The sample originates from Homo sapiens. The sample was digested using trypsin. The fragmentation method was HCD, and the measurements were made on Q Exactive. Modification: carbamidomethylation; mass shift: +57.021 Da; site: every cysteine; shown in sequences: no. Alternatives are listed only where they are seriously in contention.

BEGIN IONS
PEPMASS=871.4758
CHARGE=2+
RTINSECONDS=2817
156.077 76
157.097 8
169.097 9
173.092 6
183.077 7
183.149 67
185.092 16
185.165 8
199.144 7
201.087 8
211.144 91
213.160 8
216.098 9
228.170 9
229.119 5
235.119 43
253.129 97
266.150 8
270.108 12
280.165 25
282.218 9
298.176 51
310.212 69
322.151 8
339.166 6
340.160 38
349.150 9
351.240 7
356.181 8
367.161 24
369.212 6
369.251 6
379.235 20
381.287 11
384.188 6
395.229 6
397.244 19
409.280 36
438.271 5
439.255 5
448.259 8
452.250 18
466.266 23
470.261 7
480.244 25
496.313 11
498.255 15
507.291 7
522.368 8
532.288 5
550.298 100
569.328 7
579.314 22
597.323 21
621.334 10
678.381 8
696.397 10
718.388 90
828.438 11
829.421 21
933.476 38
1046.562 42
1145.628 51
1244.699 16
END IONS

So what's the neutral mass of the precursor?
1740.937 Da, found by subtracting 1.00728 from the m/z and multiplying the difference by 2.

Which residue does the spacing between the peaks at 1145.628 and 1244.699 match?
The separation is 99.071, consistent with valine (V) at residue mass 99.068.

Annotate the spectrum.
* 156.077 = y1 +H
* 253.129 = y2 +P
* 340.160 = y3 +S
* 550.298 = y5 +PI
* 621.334 = y6 +A
* 718.388 = y7 +P
* 933.476 = y9 +SQ
* 1046.562 = y10 +I
* 1145.628 = y11 +V
* 1244.699 = y12 +V
* 201.087 = b2 +EA
* 498.255 = b5 +SPL
* 597.323 = b6 +V
* 696.397 = b7 +V
* 235.119 = y2-H2O
* 322.151 = y3-H2O
* 532.288 = y5-H2O
* 828.438 = y8-H2O
* 829.421 = y8-NH3
* 183.077 = b2-H2O
* 270.108 = b3-H2O
* 367.161 = b4-H2O
* 480.244 = b5-H2O
* 579.314 = b6-H2O
* 678.381 = b7-H2O
* 173.092 = a2
* 470.261 = a5
* 569.328 = a6
* 157.097 = int(SP-CO)
* 169.097 = int(PA)
* 183.149 = int(PL-CO)
* 185.092 = int(SP)
* 185.165 = int(LV-CO)
* 199.144 = int(VV)
* 211.144 = int(PL)
* 213.160 = int(LV)
* 216.098 = int(SQ)
* 266.150 = int(PAP)
* 280.165 = int(SPL-H2O)
* 298.176 = int(SPL)
* 310.212 = int(PLV)
* 369.212 = int(ASPL)
* 379.235 = int(PAPI)
* 384.188 = int(SQPA)
* 395.229 = int(PISP)
* 397.244 = int(SPLV)
* 409.280 = int(PLVV)
* 466.266 = int(PAPIS)
* 522.368 = int(PLVVI)

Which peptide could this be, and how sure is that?
EASPLVVISQPAPISPH
Estimated confidence: 99%
Alternatives: none in contention